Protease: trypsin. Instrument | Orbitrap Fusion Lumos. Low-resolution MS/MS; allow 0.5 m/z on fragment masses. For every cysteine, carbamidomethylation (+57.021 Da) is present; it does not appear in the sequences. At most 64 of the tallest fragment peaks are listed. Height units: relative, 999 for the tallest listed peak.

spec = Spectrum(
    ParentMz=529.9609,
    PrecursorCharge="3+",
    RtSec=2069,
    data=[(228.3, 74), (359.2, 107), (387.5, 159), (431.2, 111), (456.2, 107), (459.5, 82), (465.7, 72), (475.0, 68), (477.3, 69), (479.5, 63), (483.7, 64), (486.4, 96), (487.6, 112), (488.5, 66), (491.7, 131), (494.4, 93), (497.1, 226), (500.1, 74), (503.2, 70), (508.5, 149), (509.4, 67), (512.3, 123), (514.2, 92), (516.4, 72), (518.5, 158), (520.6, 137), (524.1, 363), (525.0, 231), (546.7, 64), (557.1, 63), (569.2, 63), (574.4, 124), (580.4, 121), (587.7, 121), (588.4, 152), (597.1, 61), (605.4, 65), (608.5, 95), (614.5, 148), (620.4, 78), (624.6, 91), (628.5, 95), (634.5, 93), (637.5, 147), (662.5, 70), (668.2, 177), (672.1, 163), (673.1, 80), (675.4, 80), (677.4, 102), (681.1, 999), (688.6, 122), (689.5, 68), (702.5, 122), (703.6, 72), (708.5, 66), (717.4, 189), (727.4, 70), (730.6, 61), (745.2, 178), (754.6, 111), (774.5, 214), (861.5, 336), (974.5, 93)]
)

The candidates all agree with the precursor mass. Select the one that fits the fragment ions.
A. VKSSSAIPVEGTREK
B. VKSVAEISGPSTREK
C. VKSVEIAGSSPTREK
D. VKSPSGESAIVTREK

B = VKSVAEISGPSTREK.

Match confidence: firm
Matched peaks:
* 681.1 = y13++
* 524.1 = precursor-H2O+++
* 861.5 = y8+
* 497.1 = y14+++
* 774.5 = y7+
* 717.4 = y6+
* 745.2 = y14++
* 614.5 = b6+
* 637.5 = y12++
* 431.2 = y8++
* 359.2 = y6++
* 974.5 = y9+
* 620.4 = y5+
* 228.3 = b2+
* 727.4 = b7+